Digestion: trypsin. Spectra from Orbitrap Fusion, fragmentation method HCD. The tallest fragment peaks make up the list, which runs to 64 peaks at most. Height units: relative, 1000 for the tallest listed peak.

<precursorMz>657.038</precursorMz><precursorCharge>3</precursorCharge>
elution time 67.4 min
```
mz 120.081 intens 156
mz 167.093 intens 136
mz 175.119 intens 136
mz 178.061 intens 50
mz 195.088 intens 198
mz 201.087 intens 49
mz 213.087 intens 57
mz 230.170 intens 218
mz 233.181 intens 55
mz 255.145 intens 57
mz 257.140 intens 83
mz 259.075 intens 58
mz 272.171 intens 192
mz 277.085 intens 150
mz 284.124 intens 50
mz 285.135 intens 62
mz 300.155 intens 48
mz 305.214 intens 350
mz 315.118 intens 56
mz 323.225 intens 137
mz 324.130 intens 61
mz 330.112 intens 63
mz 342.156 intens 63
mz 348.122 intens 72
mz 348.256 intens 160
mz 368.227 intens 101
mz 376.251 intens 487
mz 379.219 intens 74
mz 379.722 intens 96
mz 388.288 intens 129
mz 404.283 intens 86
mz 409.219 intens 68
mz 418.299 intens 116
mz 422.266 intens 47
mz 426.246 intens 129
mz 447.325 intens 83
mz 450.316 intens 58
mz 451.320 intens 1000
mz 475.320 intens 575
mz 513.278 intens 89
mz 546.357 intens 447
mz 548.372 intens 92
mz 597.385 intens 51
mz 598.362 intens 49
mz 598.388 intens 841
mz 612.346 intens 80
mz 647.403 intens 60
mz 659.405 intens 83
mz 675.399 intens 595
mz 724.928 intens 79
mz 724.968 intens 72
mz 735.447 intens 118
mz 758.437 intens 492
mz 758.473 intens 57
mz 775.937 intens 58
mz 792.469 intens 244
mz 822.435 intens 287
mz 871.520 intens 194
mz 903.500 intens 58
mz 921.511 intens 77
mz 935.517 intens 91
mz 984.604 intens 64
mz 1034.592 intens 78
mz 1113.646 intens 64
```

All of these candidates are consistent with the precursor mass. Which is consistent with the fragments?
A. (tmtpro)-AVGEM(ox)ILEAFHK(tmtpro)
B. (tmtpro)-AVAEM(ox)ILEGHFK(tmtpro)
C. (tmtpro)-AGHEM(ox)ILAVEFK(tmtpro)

Candidate B.

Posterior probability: 0.99
Peak annotations:
451.320,y1
598.388,y2
675.399,b4
475.320,b2
758.437,b5-CH4SO
376.251,b1
546.357,b3
305.214,intact tag
822.435,b5
792.469,y4
195.088,int(GH)
871.520,b6-CH4SO
348.256,a1
120.081,imm F
277.085,int(EM(ox))
167.093,int(GH-CO)
735.447,y3
368.227,y3 2+
935.517,b6
447.325,a2
257.140,int(HF-CO)
1034.592,y6
921.511,y5
348.122,int(AEM(ox))
1113.646,b8-CH4SO
984.604,b7-CH4SO
330.112,int(AEM(ox)-H2O)
342.156,int(GHF)
285.135,int(HF)
324.130,int(EGH)
647.403,a4
903.500,y5-H2O
259.075,int(EM(ox)-H2O)
201.087,int(AE)
300.155,int(VAE)